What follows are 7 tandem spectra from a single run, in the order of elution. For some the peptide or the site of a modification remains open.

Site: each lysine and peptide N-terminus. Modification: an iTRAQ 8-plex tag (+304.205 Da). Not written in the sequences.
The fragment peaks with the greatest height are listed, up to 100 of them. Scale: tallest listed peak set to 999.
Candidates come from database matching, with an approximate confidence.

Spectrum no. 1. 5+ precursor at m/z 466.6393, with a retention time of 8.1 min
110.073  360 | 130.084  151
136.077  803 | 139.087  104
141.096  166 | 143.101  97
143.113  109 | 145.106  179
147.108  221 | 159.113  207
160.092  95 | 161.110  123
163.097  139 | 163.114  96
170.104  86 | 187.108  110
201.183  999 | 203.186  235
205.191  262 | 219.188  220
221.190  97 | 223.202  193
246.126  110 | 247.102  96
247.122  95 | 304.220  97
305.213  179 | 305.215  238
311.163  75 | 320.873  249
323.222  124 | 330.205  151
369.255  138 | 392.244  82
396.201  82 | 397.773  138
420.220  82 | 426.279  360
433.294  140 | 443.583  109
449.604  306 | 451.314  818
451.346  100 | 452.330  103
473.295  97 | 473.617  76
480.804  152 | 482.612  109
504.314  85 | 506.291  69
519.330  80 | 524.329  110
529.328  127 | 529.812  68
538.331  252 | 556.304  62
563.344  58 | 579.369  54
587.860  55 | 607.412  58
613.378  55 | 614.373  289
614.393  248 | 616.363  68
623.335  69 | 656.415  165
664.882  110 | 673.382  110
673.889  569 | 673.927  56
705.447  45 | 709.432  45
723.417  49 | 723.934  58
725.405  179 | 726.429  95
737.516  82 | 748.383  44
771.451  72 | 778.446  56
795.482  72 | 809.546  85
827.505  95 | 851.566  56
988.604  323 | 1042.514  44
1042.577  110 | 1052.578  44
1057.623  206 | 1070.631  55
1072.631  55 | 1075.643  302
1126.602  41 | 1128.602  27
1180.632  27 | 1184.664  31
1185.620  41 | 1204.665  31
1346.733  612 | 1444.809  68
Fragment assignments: none made
Proposed peptide: unassigned
Precursor neutral mass: 2328.160 Da

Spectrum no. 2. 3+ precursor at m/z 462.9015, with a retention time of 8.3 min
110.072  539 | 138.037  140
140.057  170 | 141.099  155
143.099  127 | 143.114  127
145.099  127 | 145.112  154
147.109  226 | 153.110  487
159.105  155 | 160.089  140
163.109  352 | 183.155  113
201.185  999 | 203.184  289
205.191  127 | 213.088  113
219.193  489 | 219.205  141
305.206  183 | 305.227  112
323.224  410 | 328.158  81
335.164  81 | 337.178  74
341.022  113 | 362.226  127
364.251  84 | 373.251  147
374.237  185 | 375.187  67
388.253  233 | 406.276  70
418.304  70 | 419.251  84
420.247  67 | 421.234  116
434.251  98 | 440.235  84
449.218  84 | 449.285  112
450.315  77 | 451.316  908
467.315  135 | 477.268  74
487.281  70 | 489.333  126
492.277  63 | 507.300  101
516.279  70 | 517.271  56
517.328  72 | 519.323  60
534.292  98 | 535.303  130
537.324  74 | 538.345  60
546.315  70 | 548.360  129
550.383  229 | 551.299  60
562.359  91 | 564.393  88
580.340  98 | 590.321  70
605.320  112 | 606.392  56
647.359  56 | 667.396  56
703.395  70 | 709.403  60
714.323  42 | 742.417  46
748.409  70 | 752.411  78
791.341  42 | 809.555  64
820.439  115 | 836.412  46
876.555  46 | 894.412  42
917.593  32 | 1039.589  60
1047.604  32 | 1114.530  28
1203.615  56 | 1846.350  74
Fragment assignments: none made
Proposed peptide: no confident match
Precursor neutral mass: 1385.683 Da

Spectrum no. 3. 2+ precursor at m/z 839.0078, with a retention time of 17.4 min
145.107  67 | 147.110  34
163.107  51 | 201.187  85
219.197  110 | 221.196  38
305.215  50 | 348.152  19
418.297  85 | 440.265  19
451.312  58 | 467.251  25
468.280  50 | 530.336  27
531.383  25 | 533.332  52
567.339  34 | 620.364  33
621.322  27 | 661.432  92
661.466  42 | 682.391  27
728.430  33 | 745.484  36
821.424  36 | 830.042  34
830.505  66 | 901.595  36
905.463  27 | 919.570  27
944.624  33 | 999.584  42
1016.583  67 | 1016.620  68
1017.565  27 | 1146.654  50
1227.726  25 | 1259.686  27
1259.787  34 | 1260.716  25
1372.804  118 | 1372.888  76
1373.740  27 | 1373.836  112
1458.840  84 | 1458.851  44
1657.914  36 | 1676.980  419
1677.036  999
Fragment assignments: 451.312 is y1+; 661.466 is y3+; 1259.787 is y8+; 418.297 is b1+; 531.383 is b2+; 745.484 is b4+; 901.595 is b5+; 1016.620 is b6+; 999.584 is b6-NH3+; 830.042 is prec-H2O++; 830.505 is prec-NH3++; 305.215 is whole tag
Proposed peptide: ILVDRDPIK - leaning
Precursor neutral mass: 1676.001 Da

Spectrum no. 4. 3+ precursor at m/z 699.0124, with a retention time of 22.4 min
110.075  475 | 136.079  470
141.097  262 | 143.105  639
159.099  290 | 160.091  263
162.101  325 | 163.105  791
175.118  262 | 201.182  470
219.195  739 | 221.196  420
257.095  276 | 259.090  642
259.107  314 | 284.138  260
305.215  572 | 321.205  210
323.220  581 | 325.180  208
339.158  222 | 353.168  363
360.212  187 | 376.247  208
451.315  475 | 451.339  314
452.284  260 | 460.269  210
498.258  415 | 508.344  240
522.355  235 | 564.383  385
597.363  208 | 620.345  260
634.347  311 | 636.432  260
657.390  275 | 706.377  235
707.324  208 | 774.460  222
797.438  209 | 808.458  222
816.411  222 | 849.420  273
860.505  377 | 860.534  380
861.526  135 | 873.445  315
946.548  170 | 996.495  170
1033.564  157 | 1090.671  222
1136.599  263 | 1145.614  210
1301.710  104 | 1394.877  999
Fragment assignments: none made
Proposed peptide: not identified
Precursor neutral mass: 2094.015 Da

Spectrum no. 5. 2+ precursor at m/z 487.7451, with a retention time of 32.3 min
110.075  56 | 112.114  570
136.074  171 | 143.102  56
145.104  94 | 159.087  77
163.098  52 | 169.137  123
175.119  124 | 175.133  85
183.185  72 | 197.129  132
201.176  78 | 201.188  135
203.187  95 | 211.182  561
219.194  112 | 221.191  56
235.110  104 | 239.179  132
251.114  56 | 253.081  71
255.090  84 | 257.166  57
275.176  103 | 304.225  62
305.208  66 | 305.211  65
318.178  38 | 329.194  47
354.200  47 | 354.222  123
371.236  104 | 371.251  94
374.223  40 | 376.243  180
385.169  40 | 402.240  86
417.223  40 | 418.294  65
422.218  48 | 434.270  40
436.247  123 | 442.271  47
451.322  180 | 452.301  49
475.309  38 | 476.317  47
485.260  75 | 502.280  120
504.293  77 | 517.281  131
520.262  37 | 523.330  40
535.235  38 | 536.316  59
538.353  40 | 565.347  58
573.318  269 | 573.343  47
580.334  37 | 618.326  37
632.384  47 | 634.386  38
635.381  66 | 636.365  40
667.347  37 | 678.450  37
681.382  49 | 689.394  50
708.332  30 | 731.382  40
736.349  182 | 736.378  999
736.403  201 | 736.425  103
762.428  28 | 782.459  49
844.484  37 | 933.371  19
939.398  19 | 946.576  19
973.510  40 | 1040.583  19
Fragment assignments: none made
Proposed peptide: no peptide assigned
Precursor neutral mass: 973.476 Da

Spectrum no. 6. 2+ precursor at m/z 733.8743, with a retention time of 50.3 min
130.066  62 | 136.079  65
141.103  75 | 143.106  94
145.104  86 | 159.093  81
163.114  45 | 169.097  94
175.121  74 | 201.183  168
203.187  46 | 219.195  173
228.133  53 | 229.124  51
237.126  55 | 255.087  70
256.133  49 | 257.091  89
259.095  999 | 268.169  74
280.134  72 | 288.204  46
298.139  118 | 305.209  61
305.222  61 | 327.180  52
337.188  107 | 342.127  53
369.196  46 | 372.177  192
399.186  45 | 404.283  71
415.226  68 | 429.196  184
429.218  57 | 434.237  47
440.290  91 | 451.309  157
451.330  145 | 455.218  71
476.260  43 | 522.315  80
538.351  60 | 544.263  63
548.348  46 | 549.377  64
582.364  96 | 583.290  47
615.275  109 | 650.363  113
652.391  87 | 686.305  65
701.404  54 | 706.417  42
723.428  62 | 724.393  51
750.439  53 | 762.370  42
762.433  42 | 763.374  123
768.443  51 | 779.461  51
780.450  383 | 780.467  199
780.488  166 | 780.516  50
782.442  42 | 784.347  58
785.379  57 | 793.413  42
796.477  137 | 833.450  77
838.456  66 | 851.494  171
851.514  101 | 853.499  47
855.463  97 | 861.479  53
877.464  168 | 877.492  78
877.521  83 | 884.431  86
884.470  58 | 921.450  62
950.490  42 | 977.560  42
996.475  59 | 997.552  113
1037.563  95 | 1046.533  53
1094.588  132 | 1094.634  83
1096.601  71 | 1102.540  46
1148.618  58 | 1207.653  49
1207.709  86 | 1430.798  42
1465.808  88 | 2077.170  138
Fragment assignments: none made
Proposed peptide: unidentified
Precursor neutral mass: 1465.734 Da

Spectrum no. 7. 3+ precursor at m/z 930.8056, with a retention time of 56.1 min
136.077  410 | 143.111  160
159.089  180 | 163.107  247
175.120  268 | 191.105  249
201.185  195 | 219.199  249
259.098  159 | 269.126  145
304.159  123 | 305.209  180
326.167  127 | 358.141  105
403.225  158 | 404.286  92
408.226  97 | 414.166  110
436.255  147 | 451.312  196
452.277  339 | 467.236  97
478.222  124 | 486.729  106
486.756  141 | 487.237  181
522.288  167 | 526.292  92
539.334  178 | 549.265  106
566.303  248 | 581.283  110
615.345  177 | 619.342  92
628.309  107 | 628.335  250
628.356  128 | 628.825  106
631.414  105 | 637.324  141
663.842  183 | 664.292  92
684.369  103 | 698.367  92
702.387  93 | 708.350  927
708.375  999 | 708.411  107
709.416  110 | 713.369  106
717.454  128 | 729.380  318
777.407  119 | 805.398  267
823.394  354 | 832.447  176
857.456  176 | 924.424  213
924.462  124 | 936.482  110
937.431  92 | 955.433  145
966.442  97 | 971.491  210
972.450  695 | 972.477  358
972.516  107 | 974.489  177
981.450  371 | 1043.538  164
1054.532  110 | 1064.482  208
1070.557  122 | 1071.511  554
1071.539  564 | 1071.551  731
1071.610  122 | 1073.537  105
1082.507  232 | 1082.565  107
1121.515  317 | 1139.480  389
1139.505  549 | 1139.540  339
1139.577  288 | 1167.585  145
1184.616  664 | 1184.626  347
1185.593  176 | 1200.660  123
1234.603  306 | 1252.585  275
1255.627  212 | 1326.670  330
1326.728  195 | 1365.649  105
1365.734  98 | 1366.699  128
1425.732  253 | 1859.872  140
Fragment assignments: none made
Proposed peptide: unidentified
Precursor neutral mass: 2789.395 Da

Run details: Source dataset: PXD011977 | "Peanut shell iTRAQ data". The sample material stems from Arachis hypogaea. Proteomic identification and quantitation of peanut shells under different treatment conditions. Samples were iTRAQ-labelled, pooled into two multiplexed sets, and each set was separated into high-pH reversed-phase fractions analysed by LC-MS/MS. The sample: run type: fraction series; material: shell; extract: high-pH reversed-phase peptide fraction; itraq channels: mixed treatment conditions. The proteins underwent trypsin digestion. Instrument: TripleTOF 5600.